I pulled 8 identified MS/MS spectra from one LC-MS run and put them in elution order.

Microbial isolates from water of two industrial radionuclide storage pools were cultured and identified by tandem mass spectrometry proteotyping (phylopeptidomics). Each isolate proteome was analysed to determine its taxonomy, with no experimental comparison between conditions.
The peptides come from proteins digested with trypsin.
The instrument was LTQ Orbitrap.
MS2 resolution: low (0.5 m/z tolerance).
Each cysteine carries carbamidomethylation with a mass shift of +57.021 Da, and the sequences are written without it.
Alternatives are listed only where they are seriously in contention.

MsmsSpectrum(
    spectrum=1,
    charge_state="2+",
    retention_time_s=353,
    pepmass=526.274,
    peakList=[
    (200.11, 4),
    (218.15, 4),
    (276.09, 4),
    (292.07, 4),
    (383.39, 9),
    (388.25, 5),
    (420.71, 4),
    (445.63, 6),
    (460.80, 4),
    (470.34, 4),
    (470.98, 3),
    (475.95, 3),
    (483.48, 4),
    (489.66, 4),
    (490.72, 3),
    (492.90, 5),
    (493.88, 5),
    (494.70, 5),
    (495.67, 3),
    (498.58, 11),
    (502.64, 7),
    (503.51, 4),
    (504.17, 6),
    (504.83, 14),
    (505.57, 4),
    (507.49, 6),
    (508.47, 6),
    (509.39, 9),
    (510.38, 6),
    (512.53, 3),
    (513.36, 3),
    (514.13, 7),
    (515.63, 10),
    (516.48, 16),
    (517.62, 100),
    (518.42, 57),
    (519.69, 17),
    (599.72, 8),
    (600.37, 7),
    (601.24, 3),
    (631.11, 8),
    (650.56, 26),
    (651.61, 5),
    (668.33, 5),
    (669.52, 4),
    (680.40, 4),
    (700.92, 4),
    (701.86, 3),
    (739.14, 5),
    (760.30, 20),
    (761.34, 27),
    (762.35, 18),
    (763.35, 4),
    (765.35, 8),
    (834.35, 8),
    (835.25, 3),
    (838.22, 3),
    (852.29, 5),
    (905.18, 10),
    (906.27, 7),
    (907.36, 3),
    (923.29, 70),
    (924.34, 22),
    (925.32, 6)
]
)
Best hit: KYENEGIAK [98%]
Matched peaks:
| m/z | ion |
|---|---|
| 200.11 | y2-H2O |
| 218.15 | y2 |
| 292.07 | b2 |
| 388.25 | y4 |
| 760.30 | y7 |
| 834.35 | b7 |
| 835.25 | b7 isotope |
| 905.18 | b8 |
| 923.29 | y8 |
| 924.34 | y8 isotope |

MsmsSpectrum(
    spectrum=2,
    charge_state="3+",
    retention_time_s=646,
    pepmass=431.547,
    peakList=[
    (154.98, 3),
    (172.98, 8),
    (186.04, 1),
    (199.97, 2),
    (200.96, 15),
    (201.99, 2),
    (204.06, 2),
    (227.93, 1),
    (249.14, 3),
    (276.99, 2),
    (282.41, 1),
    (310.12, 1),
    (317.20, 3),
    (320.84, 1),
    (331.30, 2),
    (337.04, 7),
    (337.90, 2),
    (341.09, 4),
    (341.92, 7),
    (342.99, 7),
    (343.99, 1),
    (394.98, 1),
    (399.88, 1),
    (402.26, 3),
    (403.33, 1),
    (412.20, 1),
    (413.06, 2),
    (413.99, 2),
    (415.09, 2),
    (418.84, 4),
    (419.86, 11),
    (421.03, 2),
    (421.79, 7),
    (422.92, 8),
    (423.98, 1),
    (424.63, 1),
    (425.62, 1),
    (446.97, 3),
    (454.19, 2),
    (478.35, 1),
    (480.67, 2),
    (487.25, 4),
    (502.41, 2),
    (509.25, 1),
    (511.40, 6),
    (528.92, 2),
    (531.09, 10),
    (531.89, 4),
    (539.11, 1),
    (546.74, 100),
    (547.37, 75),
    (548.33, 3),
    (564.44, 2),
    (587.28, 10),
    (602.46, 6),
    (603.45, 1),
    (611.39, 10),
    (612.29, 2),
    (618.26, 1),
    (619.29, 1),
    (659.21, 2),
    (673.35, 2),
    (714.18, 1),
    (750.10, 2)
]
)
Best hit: AEAEQFYAVHK [98%]
Matched peaks:
| m/z | ion |
|---|---|
| 200.96 | b2 |
| 454.19 | y4 |
| 546.74 | y9++ |
| 611.39 | y10++ |

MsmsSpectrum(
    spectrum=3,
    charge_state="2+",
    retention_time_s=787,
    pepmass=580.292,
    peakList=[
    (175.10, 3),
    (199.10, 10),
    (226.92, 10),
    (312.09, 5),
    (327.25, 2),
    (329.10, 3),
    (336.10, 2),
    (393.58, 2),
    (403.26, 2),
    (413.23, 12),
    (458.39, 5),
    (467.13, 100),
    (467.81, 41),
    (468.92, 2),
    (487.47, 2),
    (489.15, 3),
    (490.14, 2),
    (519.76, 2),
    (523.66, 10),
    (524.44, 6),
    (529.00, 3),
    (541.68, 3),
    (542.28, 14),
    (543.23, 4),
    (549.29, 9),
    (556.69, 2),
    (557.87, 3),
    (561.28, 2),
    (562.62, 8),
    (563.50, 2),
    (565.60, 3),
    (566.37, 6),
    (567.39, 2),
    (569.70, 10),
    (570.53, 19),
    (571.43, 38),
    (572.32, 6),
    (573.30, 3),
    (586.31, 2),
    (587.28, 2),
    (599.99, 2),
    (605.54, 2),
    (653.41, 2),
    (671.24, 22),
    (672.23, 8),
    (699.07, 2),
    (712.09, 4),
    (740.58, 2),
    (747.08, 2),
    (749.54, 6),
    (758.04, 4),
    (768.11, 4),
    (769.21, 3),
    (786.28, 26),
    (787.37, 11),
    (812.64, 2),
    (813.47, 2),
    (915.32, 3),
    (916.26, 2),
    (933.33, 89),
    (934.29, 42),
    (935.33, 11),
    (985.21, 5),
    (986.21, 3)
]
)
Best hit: LIFDEETHR [99%]
Matched peaks:
| m/z | ion |
|---|---|
| 175.10 | y1 |
| 199.10 | a2 |
| 226.92 | b2 |
| 312.09 | y2 |
| 413.23 | y3 |
| 467.13 | y7++ |
| 489.15 | b4 |
| 523.66 | y8++ |
| 542.28 | y4 |
| 543.23 | y4 isotope |
| 571.43 | precursor-H2O++ |
| 671.24 | y5 |
| 672.23 | y5 isotope |
| 786.28 | y6 |
| 787.37 | y6 isotope |
| 915.32 | y7-H2O |
| 933.33 | y7 |
| 934.29 | y7 isotope |

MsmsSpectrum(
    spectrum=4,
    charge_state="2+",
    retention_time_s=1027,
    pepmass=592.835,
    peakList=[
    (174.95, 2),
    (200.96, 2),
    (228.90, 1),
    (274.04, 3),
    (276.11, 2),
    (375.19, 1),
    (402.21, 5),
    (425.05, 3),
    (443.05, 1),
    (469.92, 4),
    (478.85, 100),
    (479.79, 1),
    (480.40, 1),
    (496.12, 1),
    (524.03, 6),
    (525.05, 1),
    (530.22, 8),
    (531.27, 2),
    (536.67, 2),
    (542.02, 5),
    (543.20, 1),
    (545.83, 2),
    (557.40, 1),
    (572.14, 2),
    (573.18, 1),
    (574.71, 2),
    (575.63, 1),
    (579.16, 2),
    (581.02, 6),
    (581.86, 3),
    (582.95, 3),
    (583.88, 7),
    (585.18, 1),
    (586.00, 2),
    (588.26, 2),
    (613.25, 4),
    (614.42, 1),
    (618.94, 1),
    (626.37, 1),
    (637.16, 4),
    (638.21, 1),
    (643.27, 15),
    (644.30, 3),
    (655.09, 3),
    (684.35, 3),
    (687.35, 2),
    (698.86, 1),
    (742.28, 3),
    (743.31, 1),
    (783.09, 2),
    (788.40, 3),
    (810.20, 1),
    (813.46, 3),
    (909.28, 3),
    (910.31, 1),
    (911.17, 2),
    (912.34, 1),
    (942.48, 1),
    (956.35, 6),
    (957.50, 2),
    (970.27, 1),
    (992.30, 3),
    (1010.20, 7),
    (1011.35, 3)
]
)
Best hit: ELEAVIQQVR [99%]
Matched peaks:
| m/z | ion |
|---|---|
| 274.04 | y2 |
| 402.21 | y3 |
| 425.05 | b4-H2O |
| 524.03 | b5-H2O |
| 525.05 | b5-H2O isotope |
| 530.22 | y4 |
| 531.27 | y4 isotope |
| 542.02 | b5 |
| 543.20 | b5 isotope |
| 583.88 | precursor-H2O++ |
| 637.16 | b6-H2O |
| 638.21 | b6-H2O isotope |
| 643.27 | y5 |
| 644.30 | y5 isotope |
| 655.09 | b6 |
| 742.28 | y6 |
| 743.31 | y6 isotope |
| 813.46 | y7 |
| 992.30 | b9-H2O |

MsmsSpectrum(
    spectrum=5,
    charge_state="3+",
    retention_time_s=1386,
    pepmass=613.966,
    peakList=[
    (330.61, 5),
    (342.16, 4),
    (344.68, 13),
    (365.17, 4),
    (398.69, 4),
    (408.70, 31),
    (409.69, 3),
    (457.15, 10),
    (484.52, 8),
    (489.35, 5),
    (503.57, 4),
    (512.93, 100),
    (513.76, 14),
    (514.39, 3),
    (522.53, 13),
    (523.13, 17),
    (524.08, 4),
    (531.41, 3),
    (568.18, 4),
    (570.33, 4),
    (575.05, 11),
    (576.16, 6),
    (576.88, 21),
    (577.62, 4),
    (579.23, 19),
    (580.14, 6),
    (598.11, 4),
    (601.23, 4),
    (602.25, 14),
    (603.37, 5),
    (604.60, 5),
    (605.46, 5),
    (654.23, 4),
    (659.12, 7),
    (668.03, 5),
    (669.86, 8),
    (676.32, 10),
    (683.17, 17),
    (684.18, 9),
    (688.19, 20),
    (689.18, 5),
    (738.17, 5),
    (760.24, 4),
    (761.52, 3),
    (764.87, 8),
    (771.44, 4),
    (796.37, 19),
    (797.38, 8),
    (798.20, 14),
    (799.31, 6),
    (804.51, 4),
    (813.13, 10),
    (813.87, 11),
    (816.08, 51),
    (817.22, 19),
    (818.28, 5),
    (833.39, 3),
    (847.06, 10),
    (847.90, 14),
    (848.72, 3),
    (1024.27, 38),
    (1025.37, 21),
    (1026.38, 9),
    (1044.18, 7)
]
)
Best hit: TIACEIQPMLCGTAFK [99%]
Matched peaks:
| m/z | ion |
|---|---|
| 344.68 | b6++ |
| 365.17 | y3 |
| 408.70 | b7++ |
| 457.15 | b8++ |
| 512.93 | y9++ |
| 522.53 | b9++ |
| 523.13 | y5 |
| 524.08 | y5 isotope |
| 575.05 | b5 |
| 576.16 | b5 isotope |
| 576.88 | y10++ |
| 579.23 | b10++ |
| 659.12 | b11++ |
| 683.17 | y6 |
| 684.18 | y6 isotope |
| 688.19 | b6 |
| 689.18 | b6 isotope |
| 738.17 | b13++ |
| 764.87 | b14-H2O++ |
| 796.37 | y7 |
| 797.38 | y7 isotope |
| 798.20 | b7-H2O |
| 813.87 | y14++ |
| 816.08 | b7 |
| 817.22 | b7 isotope |
| 847.06 | b15++ |
| 1024.27 | y9 |
| 1025.37 | y9 isotope |

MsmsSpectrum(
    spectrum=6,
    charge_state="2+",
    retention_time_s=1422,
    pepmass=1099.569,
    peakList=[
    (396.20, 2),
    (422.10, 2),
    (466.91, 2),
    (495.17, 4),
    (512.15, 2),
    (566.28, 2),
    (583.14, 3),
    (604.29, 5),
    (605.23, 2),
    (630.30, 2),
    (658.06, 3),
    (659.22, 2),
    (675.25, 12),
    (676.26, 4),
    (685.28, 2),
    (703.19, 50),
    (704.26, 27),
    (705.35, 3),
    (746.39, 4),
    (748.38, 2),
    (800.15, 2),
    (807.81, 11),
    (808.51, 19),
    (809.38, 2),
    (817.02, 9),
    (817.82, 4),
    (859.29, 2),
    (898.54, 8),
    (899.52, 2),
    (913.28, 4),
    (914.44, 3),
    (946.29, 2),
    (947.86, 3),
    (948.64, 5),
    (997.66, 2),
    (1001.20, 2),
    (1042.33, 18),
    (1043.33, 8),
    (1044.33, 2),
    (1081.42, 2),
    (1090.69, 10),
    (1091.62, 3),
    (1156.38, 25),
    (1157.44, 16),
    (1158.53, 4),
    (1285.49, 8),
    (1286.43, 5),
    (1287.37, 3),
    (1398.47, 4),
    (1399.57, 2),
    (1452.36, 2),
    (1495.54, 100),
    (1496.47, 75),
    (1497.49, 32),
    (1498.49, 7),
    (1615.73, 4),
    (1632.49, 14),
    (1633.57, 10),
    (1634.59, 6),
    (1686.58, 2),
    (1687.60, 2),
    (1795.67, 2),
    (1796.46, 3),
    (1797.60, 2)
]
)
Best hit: FGVVYHPIEPLSLYASYSR [99%]
Matched peaks:
| m/z | ion |
|---|---|
| 495.17 | y4-NH3 |
| 512.15 | y4 |
| 583.14 | y5 |
| 675.25 | a6 |
| 703.19 | b6 |
| 704.26 | b6 isotope |
| 748.38 | y13++ |
| 807.81 | y14-H2O++ |
| 817.02 | y14++ |
| 859.29 | y7 |
| 913.28 | b8 |
| 914.44 | b8 isotope |
| 946.29 | y8 |
| 947.86 | y16++ |
| 1042.33 | b9 |
| 1043.33 | b9 isotope |
| 1090.69 | precursor-H2O++ |
| 1156.38 | y10 |
| 1157.44 | y10 isotope |
| 1285.49 | y11 |
| 1286.43 | y11 isotope |
| 1398.47 | y12 |
| 1399.57 | y12 isotope |
| 1495.54 | y13 |
| 1496.47 | y13 isotope |
| 1615.73 | b14 |
| 1632.49 | y14 |
| 1633.57 | y14 isotope |
| 1686.58 | b15 |
| 1687.60 | b15 isotope |
| 1795.67 | y15 |

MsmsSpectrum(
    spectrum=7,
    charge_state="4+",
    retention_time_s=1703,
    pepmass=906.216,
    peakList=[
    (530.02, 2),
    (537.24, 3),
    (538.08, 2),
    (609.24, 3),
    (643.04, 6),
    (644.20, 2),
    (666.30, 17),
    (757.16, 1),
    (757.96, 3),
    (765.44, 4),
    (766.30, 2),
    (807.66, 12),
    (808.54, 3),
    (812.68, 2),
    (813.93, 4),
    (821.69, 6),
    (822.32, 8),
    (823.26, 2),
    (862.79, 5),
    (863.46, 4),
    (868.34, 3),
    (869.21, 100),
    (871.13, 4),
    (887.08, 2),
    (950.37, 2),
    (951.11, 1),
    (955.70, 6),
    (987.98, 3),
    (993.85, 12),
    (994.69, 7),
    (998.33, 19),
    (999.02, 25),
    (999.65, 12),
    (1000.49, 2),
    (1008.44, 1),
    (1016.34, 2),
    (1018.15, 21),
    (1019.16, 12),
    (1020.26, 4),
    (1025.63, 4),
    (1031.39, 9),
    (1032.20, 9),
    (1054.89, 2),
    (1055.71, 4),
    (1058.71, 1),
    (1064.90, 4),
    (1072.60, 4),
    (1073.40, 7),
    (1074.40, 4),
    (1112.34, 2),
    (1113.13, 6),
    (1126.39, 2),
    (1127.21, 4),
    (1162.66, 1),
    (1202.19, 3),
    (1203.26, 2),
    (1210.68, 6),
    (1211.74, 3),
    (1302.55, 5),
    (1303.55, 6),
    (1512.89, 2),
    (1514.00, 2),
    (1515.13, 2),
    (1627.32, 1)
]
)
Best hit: MLDAVIDFLPSPVDIPPVQGIDENDEEKKLER [90%]
Matched peaks:
| m/z | ion |
|---|---|
| 666.30 | y17+++ |
| 807.66 | y21+++ |
| 869.21 | y23+++ |
| 993.85 | y26+++ |
| 998.33 | y17++ |
| 1210.68 | y21++ |

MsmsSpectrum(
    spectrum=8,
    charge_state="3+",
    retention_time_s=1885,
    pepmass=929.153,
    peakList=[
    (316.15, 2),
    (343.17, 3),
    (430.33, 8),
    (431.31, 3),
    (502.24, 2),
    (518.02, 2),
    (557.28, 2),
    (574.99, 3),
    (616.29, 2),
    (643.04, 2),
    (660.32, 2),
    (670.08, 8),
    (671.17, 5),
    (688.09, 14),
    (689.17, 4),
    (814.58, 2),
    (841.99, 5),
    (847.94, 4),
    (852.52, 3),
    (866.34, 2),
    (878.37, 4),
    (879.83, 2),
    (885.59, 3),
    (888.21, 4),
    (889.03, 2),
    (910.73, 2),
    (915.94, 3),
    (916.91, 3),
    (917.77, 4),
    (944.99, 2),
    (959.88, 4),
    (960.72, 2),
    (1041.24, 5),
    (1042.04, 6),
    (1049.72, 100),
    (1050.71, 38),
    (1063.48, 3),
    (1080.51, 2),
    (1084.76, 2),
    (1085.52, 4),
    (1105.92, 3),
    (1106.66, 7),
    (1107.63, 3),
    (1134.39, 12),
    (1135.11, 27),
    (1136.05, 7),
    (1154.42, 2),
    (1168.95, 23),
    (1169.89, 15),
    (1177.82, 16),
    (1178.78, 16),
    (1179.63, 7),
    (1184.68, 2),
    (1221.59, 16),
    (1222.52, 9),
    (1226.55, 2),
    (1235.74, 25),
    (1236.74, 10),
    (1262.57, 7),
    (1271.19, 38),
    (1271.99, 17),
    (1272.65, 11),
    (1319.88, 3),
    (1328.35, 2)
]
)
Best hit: MLADSGLPIIAADTMAEAAEKVVAAAAGK [99%]
Matched peaks:
| m/z | ion |
|---|---|
| 316.15 | b3 |
| 557.28 | b6-H2O |
| 688.09 | b7 |
| 689.17 | b7 isotope |
| 852.52 | y18++ |
| 888.21 | y19++ |
| 1049.72 | y22++ |
| 1085.52 | y12 |
| 1135.11 | y24++ |
| 1235.74 | y26++ |
| 1271.19 | y27++ |